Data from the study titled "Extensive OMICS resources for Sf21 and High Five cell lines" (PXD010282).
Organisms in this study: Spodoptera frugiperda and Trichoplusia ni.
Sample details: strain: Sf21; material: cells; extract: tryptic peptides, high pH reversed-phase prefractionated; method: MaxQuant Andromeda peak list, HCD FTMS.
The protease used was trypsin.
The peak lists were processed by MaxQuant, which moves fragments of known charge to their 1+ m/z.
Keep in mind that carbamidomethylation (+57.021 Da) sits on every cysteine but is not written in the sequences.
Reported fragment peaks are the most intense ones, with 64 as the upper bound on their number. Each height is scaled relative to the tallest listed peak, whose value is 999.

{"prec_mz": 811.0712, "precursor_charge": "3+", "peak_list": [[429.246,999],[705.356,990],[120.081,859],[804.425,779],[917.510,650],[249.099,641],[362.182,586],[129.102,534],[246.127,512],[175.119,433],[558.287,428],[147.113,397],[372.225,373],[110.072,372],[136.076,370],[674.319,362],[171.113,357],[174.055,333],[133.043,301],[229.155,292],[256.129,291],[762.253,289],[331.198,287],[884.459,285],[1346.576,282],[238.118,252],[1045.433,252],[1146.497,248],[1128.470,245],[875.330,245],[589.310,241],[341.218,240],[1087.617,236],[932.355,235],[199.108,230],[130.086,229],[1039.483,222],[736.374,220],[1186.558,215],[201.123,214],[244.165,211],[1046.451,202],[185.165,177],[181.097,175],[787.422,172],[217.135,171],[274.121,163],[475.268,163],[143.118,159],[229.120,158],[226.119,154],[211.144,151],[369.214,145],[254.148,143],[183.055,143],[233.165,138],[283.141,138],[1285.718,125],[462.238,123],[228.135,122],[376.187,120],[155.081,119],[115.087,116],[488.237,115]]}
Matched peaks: y1+ = 147.11, y3+ = 372.23, y4+ = 429.25, y5+ = 558.29, y6+ = 705.36, y7+ = 804.43, y8+ = 917.51, y10+ = 1087.62, y12+ = 1285.72, b6+ = 762.25, b7+ = 875.33, b8+ = 932.36, b9+ = 1045.43, b10+ = 1146.50, y1-H2O+ = 129.10, y1-NH3+ = 130.09, b10-H2O+ = 1128.47, internal-LG-CO = 143.12, internal-GP = 155.08, internal-LG = 171.11, internal-TP-H2O = 181.10, internal-TP = 199.11, internal-PQ = 226.12, internal-PTG-H2O = 238.12, internal-PTG = 256.13, internal-GPQ = 283.14, internal-GLTP = 369.21, internal-VFE = 376.19, imm. H = 110.07, imm. F = 120.08, imm. C(cam) = 133.04, imm. Y = 136.08
Ranked matches:
#1 DGCEYHLGLTPTGILVFEGPQK - 0.99
Elemental formula: C109H167N27O34S
Calculated monoisotopic mass: 2430.1889 Da
Mass error: +1.2 ppm
Share of listed intensity explained: 59%
Observed mass: 2430.192 Da